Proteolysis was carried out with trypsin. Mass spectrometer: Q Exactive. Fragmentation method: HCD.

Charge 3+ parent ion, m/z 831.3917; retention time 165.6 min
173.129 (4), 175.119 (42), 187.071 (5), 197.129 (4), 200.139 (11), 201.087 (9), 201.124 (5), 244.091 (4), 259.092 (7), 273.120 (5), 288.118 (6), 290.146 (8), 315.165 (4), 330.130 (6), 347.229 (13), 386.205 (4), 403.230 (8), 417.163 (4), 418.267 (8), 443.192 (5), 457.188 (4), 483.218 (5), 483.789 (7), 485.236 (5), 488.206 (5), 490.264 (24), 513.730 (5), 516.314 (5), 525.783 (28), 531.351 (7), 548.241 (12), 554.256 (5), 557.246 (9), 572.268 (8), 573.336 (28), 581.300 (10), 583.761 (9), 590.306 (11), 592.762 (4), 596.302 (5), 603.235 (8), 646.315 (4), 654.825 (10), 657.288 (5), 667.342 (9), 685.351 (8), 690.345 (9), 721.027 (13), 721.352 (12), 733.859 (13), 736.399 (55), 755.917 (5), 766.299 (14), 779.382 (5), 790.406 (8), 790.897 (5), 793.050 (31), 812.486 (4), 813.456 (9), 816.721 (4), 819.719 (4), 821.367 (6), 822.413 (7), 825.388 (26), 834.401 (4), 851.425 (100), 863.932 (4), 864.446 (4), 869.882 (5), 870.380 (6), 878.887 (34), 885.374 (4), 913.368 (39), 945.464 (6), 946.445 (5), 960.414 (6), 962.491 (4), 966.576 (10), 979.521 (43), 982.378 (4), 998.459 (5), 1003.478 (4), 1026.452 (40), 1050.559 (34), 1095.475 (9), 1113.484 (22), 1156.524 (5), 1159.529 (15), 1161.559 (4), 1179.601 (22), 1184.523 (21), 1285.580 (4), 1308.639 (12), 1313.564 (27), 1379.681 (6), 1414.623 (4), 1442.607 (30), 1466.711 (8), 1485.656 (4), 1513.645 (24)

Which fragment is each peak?
175.119 → y_1 +R
290.146 → y_2 +D
403.230 → y_3 +I
516.314 → y_4 +L
573.336 → y_5 +G
736.399 → y_6 +Y
851.425 → y_7 +D
979.521 → y_8 +K
490.264 → y_8 2+
1050.559 → y_9 +A
525.783 → y_9 2+
1179.601 → y_10 +E
590.306 → y_10 2+
1308.639 → y_11 +E
654.825 → y_11 2+
1379.681 → y_12 +A
690.345 → y_12 2+
1466.711 → y_13 +S
733.859 → y_13 2+
790.406 → y_14 2+ +L
863.932 → y_15 2+ +F
945.464 → y_16 2+ +Y
721.027 → y_18 3+ +RD
793.050 → y_20 3+ +TD
488.206 → b_4
603.235 → b_5 +D
766.299 → b_6 +Y
913.368 → b_7 +F
457.188 → b_7 2+
1026.452 → b_8 +L
513.730 → b_8 2+
1113.484 → b_9 +S
557.246 → b_9 2+
1184.523 → b_10 +A
592.762 → b_10 2+
1313.564 → b_11 +E
657.288 → b_11 2+
1442.607 → b_12 +E
1513.645 → b_13 +A
821.367 → b_14 2+ +K
878.887 → b_15 2+ +D
960.414 → b_16 2+ +Y
1159.529 → b_20 2+
273.120 → y_2-NH3
386.205 → y_3-NH3
834.401 → y_7-NH3
962.491 → y_8-NH3
581.300 → y_10-H2O 2+
646.315 → y_11-NH3 2+
1095.475 → b_9-H2O
548.241 → b_9-H2O 2+
583.761 → b_10-H2O 2+
869.882 → b_15-H2O 2+
870.380 → b_15-NH3 2+
885.374 → a_7
998.459 → a_8
1156.524 → a_10
1485.656 → a_13
825.388 → precursor-H2O 3+
173.129 → int(LS-CO)
200.139 → int(AK)
201.087 → int(AE)
201.124 → int(LS)
259.092 → int(EE)
288.118 → int(SAE)
315.165 → int(AKD)
330.130 → int(AEE)
417.163 → int(SAEE)

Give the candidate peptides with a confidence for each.
DTDRDYFLSAEEAKDYGLIDR
Match confidence: 0.99